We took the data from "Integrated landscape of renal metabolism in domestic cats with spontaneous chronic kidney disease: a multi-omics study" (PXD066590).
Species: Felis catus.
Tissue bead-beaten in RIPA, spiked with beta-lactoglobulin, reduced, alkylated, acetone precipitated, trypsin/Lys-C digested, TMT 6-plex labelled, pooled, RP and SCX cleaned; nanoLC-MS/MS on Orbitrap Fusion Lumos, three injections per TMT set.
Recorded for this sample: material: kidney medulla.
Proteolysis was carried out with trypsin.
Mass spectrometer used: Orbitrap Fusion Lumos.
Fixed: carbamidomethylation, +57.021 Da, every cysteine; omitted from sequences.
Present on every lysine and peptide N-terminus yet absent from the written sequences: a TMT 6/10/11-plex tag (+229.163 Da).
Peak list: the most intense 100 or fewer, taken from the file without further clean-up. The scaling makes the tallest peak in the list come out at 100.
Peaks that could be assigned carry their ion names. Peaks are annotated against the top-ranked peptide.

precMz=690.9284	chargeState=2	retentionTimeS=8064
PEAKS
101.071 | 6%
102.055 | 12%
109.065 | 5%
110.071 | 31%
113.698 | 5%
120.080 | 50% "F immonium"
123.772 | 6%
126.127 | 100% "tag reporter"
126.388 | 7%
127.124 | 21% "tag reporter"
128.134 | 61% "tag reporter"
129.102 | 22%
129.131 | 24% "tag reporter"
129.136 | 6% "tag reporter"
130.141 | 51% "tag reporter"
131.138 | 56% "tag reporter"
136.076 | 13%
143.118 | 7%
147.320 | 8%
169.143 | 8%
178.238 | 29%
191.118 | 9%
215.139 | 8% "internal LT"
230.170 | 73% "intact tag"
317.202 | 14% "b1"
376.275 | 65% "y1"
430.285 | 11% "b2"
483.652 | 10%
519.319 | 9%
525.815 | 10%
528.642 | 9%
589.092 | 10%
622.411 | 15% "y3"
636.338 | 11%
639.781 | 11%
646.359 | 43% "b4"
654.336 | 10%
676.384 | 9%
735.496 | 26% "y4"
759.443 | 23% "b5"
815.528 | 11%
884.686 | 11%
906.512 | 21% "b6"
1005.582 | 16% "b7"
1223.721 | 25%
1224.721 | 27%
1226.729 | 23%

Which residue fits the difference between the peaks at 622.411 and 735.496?
It works out to 113.085, which fits leucine or isoleucine (L/I) (residue mass 113.084).

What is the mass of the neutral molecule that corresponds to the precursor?
In daltons, 1379.842, from (m/z − 1.00728) × 2.

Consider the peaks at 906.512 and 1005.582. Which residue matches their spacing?
Between the peaks lies a gap of 99.070, matching valine (V), for which the residue mass is 99.068.

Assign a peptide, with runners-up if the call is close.
SLTDLFVK - 99%